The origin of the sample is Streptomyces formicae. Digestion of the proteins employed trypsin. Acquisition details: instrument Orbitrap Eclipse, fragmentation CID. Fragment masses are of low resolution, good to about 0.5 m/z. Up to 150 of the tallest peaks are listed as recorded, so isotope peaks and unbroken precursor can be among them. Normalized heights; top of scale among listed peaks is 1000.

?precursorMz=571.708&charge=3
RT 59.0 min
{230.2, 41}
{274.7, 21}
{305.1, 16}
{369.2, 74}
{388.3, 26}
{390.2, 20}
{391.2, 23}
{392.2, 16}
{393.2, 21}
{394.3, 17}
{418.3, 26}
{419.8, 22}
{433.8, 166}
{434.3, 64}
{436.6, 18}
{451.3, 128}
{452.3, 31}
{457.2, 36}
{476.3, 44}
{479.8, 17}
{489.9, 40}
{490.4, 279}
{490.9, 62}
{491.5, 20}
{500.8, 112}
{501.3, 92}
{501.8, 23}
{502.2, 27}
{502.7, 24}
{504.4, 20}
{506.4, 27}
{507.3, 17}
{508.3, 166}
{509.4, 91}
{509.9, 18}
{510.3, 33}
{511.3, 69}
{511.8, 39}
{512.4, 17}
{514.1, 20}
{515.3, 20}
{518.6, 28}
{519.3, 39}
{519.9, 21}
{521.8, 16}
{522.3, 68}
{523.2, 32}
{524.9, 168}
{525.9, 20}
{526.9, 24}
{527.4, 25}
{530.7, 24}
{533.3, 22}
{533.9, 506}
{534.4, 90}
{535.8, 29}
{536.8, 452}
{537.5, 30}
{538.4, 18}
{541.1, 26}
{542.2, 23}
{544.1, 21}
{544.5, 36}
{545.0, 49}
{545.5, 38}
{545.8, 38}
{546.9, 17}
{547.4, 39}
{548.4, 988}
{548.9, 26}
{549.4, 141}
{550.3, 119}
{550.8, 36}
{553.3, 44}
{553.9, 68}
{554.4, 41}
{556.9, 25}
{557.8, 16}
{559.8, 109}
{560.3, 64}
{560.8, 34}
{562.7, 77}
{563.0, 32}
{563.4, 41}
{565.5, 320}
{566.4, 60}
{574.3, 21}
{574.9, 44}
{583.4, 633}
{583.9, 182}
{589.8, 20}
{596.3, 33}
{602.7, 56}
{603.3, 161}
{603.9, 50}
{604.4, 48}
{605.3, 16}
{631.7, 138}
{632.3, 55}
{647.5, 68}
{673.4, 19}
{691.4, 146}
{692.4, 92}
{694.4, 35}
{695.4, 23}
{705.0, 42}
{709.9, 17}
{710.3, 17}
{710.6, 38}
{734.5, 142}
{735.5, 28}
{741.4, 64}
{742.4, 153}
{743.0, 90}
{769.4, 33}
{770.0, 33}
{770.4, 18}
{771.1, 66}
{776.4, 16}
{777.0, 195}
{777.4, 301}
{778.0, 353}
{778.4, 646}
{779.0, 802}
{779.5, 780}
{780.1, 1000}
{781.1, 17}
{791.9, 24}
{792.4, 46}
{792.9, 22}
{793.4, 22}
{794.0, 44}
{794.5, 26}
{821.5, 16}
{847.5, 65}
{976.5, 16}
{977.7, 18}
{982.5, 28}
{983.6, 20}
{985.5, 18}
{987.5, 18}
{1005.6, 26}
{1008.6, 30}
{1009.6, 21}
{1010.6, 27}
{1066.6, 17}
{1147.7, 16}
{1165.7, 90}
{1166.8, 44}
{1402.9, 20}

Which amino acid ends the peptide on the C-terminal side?
That is lysine (K).

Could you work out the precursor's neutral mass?
1712.102 Da, i.e. (m/z − 1.00728) × 3.

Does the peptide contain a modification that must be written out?
Yes, record a TMTpro tag on the N-terminus, a TMTpro tag on K1 and a TMTpro tag on K7.

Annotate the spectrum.
433.8: b2^2+
451.3: y1
452.3: y1 iso1
490.4: b3^2+
524.9: b4-H2O^2+
533.9: b4^2+
548.4: y2
583.4: b5^2+
631.7: b6^2+
647.5: y3
734.5: y4
735.5: y4 iso1
847.5: y5
1165.7: b5
1166.8: b5 iso1

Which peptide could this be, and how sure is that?
[TMTpro]-K[TMTpro]ELSVPK[TMTpro] 99%